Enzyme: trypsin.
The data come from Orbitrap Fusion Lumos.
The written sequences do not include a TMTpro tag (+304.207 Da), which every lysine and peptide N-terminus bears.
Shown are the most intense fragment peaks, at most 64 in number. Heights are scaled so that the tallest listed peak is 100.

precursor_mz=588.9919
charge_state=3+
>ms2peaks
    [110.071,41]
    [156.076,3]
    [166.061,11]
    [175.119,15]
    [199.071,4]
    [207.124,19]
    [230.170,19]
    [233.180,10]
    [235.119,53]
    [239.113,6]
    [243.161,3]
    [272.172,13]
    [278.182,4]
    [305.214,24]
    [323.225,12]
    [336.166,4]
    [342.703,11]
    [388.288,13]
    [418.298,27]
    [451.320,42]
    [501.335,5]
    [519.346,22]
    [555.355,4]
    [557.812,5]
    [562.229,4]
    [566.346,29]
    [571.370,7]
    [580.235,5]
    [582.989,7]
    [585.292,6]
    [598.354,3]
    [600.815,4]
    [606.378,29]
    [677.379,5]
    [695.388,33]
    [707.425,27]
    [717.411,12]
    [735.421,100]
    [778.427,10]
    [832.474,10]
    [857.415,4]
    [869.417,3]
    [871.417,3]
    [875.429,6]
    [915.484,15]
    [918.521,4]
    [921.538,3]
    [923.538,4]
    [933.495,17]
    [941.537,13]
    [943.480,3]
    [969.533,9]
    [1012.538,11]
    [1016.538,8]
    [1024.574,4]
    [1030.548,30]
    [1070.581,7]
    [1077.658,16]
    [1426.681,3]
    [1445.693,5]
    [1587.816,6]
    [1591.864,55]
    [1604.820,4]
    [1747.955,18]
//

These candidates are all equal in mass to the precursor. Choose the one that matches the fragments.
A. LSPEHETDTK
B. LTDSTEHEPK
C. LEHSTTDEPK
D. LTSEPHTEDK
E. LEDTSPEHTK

LTSEPHTEDK (D).

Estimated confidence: almost certain
Peak assignments: 451.32 [y1] | 566.35 [y2] | 695.39 [y3] | 933.50 [y5] | 1030.55 [y6] | 418.30 [b1] | 519.35 [b2] | 606.38 [b3] | 735.42 [b4] | 832.47 [b5] | 969.53 [b6] | 1070.58 [b7] | 677.38 [y3-H2O] | 778.43 [y4-H2O] | 915.48 [y5-H2O] | 1012.54 [y6-H2O] | 501.34 [b2-H2O] | 717.41 [b4-H2O] | 707.43 [a4] | 941.54 [a6] | 582.99 [p-H2O 3+] | 207.12 [internal PH-CO] | 235.12 [internal PH] | 239.11 [internal HT] | 336.17 [internal PHT] | 580.24 [internal PHTED] | 110.07 [imm H] | 305.21 [intact tag]